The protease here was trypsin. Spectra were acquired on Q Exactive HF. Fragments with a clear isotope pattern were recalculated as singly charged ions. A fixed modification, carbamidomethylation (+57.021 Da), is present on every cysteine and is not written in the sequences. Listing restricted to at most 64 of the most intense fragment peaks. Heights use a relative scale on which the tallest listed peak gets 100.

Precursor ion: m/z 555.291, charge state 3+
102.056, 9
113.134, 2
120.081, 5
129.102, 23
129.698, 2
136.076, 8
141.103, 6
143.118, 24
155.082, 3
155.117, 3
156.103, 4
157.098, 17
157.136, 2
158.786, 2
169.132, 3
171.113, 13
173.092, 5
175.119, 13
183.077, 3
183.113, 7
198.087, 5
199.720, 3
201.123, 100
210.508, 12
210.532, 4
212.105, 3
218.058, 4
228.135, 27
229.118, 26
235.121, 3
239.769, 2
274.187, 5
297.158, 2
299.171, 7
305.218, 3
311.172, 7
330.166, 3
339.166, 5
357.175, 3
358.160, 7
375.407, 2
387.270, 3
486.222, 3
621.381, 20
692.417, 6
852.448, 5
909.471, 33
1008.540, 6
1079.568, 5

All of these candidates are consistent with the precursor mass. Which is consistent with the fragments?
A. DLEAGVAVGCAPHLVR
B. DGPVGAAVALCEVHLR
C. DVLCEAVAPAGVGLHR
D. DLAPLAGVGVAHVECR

Candidate A: DLEAGVAVGCAPHLVR.

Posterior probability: 0.99
Fragment assignments: 201.123: a2; 909.471: y8; 228.135: internal AGV; 229.118: b2; 143.118: internal VA-CO; 129.102: internal GV-CO; 621.381: y5; 157.098: internal GV; 175.119: y1; 171.113: internal VA; 102.056: immonium E; 299.171: internal AGVA; 358.160: b3; 692.417: y6; 1008.540: y9; 852.448: y7; 274.187: y2; 1079.568: y10; 218.058: internal GC; 235.121: internal PH; 486.222: b5; 357.175: internal EAGV; 387.270: y3; 330.166: a3